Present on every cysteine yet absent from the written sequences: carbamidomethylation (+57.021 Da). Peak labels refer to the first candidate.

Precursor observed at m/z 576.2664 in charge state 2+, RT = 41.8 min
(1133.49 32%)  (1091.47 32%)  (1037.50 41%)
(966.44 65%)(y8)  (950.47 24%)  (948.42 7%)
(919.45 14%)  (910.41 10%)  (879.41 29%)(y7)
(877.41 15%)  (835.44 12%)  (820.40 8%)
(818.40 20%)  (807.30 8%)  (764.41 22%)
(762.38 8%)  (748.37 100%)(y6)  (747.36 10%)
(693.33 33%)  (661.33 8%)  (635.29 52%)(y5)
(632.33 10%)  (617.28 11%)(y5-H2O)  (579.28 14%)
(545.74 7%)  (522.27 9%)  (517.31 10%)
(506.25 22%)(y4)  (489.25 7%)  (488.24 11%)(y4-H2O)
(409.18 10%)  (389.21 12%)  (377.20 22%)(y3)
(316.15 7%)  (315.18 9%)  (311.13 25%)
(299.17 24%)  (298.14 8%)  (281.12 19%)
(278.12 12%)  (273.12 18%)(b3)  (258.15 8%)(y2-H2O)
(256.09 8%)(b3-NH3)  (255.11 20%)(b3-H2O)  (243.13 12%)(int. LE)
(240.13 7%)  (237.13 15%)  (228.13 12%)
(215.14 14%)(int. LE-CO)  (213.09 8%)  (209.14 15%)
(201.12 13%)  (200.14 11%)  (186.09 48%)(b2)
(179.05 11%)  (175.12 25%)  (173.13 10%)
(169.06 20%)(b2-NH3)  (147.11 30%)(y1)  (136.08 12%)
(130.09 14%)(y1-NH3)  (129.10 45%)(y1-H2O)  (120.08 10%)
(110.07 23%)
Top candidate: ANSMLEETEK (prob. 99%)
Modifications: none
Chemical formula: C46H78N12O20S
Monoisotopic mass: 1150.5176 Da
Bond coverage: 7 of 9
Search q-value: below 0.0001
Observed mass: 1150.518 Da
Order taken from the database: A1-N2, T8-E9
Another precursor seems to contribute: HVGDLGNITADDKGNAK, charge 3, m/z 575.62; its peaks: b2 237.13, y4 389.21, b4 409.18, y5 517.31, b5 522.27, b6 579.28, y6 632.33, b7 693.33, y7 747.36, y8 818.40, y9 919.45

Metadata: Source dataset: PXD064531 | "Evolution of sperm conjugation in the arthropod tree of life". Recorded for this sample: organism: Cuerna striata; material: spermatostyles (pooled from several males); extract: SDS-PAGE gel slice, in-gel tryptic digest; fraction: gel slice 4. Digested with trypsin. The data come from Orbitrap Fusion Lumos.